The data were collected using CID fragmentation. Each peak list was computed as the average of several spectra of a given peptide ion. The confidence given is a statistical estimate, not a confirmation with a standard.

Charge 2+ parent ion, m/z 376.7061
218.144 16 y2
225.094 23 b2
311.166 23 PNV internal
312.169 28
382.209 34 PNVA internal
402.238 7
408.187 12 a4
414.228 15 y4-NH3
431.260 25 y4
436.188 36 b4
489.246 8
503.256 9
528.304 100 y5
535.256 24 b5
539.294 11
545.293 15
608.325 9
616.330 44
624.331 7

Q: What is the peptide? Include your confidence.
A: SHPNVAK (98%)

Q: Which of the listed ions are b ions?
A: b2, b4 and b5.